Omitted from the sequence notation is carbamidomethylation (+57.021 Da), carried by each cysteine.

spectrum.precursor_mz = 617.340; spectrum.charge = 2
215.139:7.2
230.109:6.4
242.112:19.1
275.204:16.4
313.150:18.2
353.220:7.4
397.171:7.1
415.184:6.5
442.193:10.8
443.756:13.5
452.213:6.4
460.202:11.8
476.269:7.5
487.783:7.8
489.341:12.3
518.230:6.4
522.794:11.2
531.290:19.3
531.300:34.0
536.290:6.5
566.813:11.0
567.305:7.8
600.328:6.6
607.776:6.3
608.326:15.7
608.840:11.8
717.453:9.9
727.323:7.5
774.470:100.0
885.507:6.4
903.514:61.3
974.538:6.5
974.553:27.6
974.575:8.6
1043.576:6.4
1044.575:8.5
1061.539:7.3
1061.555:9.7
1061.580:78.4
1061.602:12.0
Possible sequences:
1) TASAEGVETLKK	very strong
Molecular formula: C52H92N14O20 | Calculated monoisotopic mass: 1232.6612 Da | Share of listed intensity explained: 76% | Bonds covered: 8 of 11 | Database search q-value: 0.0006 | Taxon: Candidatus Lokiarchaeum | Precursor neutral mass: 1232.665 Da | Order taken from the database: V7-E8, T9-L10
Peak annotations:
215.14 → internal-TL
242.11 → b_3-18
275.20 → y_2
313.15 → b_4-18
415.18 → internal-EGVE
442.19 → b_5-18
443.76 → y_8-17^2
460.20 → b_5
487.78 → y_9^2
489.34 → y_4
531.30 → y_10^2
566.81 → y_11^2
608.33 → prec-18^2
717.45 → y_6
727.32 → b_8-18
774.47 → y_7
885.51 → y_8-18
903.51 → y_8
974.55 → y_9
1043.58 → y_10-18
1044.58 → y_10-17
1061.58 → y_10

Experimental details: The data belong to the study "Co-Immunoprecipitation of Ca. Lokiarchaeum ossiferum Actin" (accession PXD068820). The sample material stems from Candidatus Lokiarchaeum ossiferum. Recorded for this sample: material: formaldehyde-crosslinked cell lysate; treatment: anti-Lokiactin antibody pull-down; extract: immunoprecipitation, on-bead digest. The proteins had been digested by trypsin. MS/MS acquired on timsTOF HT.